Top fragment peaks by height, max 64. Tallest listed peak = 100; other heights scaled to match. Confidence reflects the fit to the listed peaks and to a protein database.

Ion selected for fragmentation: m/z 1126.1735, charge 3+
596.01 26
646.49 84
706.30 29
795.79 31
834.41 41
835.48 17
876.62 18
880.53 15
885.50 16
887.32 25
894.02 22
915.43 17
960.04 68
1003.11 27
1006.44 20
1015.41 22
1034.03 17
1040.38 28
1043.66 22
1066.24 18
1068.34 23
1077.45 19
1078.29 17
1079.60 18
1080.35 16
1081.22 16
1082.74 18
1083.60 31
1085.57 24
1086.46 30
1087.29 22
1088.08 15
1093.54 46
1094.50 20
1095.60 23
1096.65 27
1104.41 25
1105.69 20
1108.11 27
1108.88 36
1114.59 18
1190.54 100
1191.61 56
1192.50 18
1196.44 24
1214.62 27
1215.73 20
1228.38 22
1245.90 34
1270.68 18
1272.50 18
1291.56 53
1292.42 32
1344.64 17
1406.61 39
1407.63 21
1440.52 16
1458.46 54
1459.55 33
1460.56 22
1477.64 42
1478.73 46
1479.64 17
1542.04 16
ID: EEGGENRDQAQEDAQEIADTPSGDKTSLETR
Conf.: 90%
Mods: none
Elemental formula: C133H214N42O61
Calculated mass: 3375.4935 Da
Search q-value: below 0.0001
Protein's organism: Mus musculus
Neutral mass: 3375.499 Da
Annotated peaks: 646.49 (y12(2+)) | 706.30 (y6) | 795.79 (y15(2+)) | 834.41 (y7) | 835.48 (y7 iso1) | 887.32 (b8) | 894.02 (b16(2+)) | 960.04 (y18(2+)) | 1006.44 (y9) | 1015.41 (b9) | 1040.38 (y29(3+)) | 1043.66 (b19(2+)) | 1068.34 (b10-H2O or b30(3+)) | 1086.46 (b10) | 1087.29 (b10 iso1) | 1093.54 (y10) | 1094.50 (y10 iso1) | 1190.54 (y11) | 1191.61 (y11 iso1) | 1196.44 (b11-H2O) | 1214.62 (b23(2+)) | 1245.90 (y23(2+)) | 1272.50 (b24(2+)) | 1291.56 (y12) | 1292.42 (y12 iso1) | 1406.61 (y13) | 1407.63 (y13 iso1) | 1440.52 (b13-H2O) | 1458.46 (b13) | 1459.55 (b13 iso1) | 1477.64 (y14) | 1478.73 (y14 iso1)

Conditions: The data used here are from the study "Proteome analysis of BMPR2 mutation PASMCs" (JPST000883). The sample under study is from Mus musculus. Sample conditions: material: pulmonary artery smooth muscle cells; genotype: BMPR2 mutant, PERK conditional knockout; treatment: hypoxia. Protease for the digest: trypsin. Spectra were acquired on Orbitrap Fusion ETD. Fragment m/z values are accurate only to about 0.5.